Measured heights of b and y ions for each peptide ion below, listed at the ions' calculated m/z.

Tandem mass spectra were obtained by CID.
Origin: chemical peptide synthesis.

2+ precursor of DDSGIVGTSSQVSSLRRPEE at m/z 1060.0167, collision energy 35
530.257	3	y4
766.887	3	y14++
816.421	5	y15++
872.963	1	y16++
873.442	11	b17++
901.474	3	y17++
921.969	1	b18++
944.990	84	y18++
973.506	3	y8
986.490	19	b19++
1002.503	100	y19++
1589.777	1	b16

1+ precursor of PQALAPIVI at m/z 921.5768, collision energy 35
297.156	15	b3
410.240	13	b4
441.307	65	y4
481.277	90	b5
512.344	22	y5
578.330	7	b6
625.428	3	y6
691.414	48	b7
696.465	5	y7
790.482	100	b8

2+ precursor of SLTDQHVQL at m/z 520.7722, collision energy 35
201.123	31	b2
248.648	7	y4++
260.160	17	y2
302.171	7	b3
359.229	5	y3
391.196	5	b7++
417.198	7	b4
420.714	50	y7++
455.225	67	b8++
477.256	14	y8++
496.288	14	y4
624.346	10	y5
682.315	7	b6
739.373	17	y6
781.384	24	b7
840.421	100	y7
909.442	10	b8

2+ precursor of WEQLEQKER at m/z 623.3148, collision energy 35
175.119	2	y1
280.661	2	y4++
304.162	24	y2
316.129	32	b2
432.257	25	y3
444.188	33	b3
465.754	48	y7++
471.738	8	b7++
530.275	49	y8++
536.259	10	b8++
557.272	13	b4
560.315	63	y4
686.314	14	b5
689.358	84	y5
802.442	83	y6
814.373	11	b6
930.500	100	y7
942.468	8	b7
1059.543	11	y8
1071.510	25	b8

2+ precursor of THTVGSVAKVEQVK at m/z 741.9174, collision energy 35
239.114	38	b2
340.162	31	b3
341.680	25	b7++
374.240	12	y3
377.198	6	b8++
401.245	6	y7++
439.230	12	b4
441.246	12	b9++
450.779	6	y8++
494.295	19	y9++
496.251	19	b5
503.282	25	y4
555.301	31	b11++
572.340	12	y11++
583.283	19	b6
602.351	44	y5
619.330	44	b12++
622.864	69	y12++
668.865	38	b13++
682.352	38	b7
691.394	38	y13++
730.446	25	y6
753.389	25	b8
801.483	31	y7
881.484	12	b9
900.551	25	y8
980.552	25	b10
987.583	31	y9
1044.605	100	y10
1109.595	31	b11
1143.673	50	y11
1237.654	6	b12
1244.721	94	y12
1336.722	19	b13

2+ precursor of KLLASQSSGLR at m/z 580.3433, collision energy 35
175.119	2	y1
242.186	8	b2
345.224	4	y3
355.270	10	b3
408.235	4	b8++
426.307	17	b4
432.257	8	y4
459.754	4	y9++
493.287	4	b10++
513.340	8	b5
516.296	15	y10++
519.289	21	y5
641.398	8	b6
647.347	17	y6
728.430	6	b7
734.379	52	y7
805.416	67	y8
815.462	4	b8
918.500	100	y9
985.568	10	b10
1031.584	52	y10

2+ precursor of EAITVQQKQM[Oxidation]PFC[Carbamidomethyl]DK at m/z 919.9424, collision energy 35
422.170	2	y3
514.287	2	b5
599.273	4	y9++
642.346	1	b6
666.292	14	y5
712.837	2	y11++
763.361	5	y12++
813.327	2	y6
819.903	2	y13++
846.890	1	b14++
855.421	5	y14++
898.499	5	b8
941.386	2	y7
1026.558	2	b9
1069.480	4	y8
1173.593	5	b10
1197.539	100	y9
1325.598	2	y10